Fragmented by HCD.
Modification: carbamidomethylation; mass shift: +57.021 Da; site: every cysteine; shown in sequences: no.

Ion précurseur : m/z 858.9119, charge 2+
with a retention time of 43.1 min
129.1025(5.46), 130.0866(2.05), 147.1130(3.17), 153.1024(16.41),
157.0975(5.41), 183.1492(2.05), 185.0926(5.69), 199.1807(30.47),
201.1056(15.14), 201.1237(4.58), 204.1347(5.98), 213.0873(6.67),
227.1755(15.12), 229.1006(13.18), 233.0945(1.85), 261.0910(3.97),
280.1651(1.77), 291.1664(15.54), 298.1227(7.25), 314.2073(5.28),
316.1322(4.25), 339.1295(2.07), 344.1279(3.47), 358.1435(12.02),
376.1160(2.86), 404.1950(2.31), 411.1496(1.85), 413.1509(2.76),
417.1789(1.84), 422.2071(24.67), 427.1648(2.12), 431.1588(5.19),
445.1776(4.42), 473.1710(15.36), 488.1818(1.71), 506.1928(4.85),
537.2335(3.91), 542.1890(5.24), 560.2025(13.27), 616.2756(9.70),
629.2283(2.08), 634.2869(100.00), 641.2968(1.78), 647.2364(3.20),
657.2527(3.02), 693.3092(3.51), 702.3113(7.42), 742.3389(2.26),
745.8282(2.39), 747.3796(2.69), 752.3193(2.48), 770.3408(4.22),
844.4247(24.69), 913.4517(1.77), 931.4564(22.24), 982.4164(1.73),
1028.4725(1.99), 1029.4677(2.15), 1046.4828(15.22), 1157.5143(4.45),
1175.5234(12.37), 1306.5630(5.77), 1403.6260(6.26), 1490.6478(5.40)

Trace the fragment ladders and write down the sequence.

Neutral mass 1715.809 Da (precursor m/z 858.9119, 2+).

y ladder (C-terminus first), start = water + proton (19.018):
y1 147.1130: +128.0952 = K
y2 204.1347: +57.0217 = G
y3 291.1664: +87.0317 = S
y4 422.2071: +131.0407 = M
y5 537.2335: +115.0264 = D
y6 634.2869: +97.0534 = P
y8 844.4247: +210.1378 = a gap (could be L/I + P, in either order)
y9 931.4564: +87.0317 = S
y10 1046.4828: +115.0264 = D
y11 1175.5234: +129.0406 = E
y12 1306.5630: +131.0396 = M
y13 1403.6260: +97.0630 = P
y14 1490.6478: +87.0218 = S
From the final y ion to the full peptide (MH+): 226.17 = maybe L/I + L/I

b ions in order from the N-terminus, measured from a proton (1.007):
b2 227.1755: +226.1682 = maybe L/I + L/I
b3 314.2073: +87.0318 = S

Partial sequence: [226.1682]SPMEDS[210.1378]PDMSGK.

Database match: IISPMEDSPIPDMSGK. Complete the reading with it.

226.1682 = II (calculated 226.168)
210.1378 = PI (calculated 210.137)
The whole peptide comes to 1715.811 Da, against 1715.809 measured.

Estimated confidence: high
Explained peaks:
129.1025: y1-H2O
130.0866: y1-NH3
147.1130: y1
157.0975: int(SP-CO)
185.0926: int(SP)
199.1807: a2
201.1056: int(PM-CO)
201.1237: int(IS)
204.1347: y2
213.0873: int(PD)
227.1755: b2
229.1006: int(PM)
233.0945: int(ME-CO)
261.0910: int(ME)
291.1664: y3
298.1227: int(SPM-H2O)
314.2073: b3
316.1322: int(SPM)
344.1279: int(PDM)
358.1435: int(PME)
376.1160: int(MED)
404.1950: y4-H2O
422.2071: y4
431.1588: int(PDMS)
445.1776: int(SPME)
473.1710: int(PMED)
488.1818: int(PDMSG)
537.2335: y5
560.2025: int(PMEDS)
616.2756: y6-H2O
634.2869: y6
641.2968: int(PIPDMS)
657.2527: int(PMEDSP)
693.3092: y13-H2O(2+)
702.3113: y13(2+)
745.8282: y14(2+)
844.4247: y8
913.4517: y9-H2O
931.4564: y9
1028.4725: y10-H2O
1029.4677: y10-H2O+i
1046.4828: y10
1157.5143: y11-H2O
1175.5234: y11
1306.5630: y12
1403.6260: y13
1490.6478: y14